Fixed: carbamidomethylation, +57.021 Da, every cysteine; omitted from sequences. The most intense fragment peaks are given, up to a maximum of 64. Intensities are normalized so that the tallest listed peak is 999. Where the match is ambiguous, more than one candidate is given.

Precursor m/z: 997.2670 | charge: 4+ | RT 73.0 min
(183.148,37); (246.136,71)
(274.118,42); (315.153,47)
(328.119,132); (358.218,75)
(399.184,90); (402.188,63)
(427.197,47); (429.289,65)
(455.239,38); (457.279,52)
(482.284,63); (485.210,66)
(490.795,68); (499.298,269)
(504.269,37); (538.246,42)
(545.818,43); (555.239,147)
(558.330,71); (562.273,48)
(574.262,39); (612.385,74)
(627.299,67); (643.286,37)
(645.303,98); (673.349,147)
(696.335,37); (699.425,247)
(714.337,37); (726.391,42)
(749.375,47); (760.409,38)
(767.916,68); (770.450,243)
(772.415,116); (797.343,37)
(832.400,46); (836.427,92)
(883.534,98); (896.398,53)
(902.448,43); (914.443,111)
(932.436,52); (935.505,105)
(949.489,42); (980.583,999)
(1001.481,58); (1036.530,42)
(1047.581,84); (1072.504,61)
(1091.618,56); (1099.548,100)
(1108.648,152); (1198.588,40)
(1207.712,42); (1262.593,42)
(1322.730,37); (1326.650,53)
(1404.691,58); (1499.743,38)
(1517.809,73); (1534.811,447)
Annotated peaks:
499.298 y5
612.385 y6
699.425 y7
770.450 y8
883.534 y9
980.583 y10
490.795 y10++
1108.648 y11
1207.712 y12
1322.730 y13
1534.811 y15
767.916 y15++
274.118 b2
574.262 b5
645.303 b6
932.436 b9
1404.691 b14
482.284 y10-NH3++
1091.618 y11-NH3
545.818 y11-H2O++
1517.809 y15-NH3
485.210 b4-H2O
627.299 b6-H2O
914.443 b9-H2O
1001.481 b10-H2O
1072.504 b11-H2O
1499.743 b15-H2O
457.279 PIFV internal
555.239 PDDVQ internal
558.330 PIFVT internal
Suggested sequence: SWQTAASTVSASNLIYPIFVTDVPDDVQPIASLPGVAR
ID confidence: probable, 90%
Chemical formula: C180H281N45O57
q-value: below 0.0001
Precursor neutral mass: 3985.039 Da
Stretches of unproven order: S1-W2, Q3-A5, S7-V9, S10-L14, I15-V23, P24-D25, P34-R38

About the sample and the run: Digested with trypsin.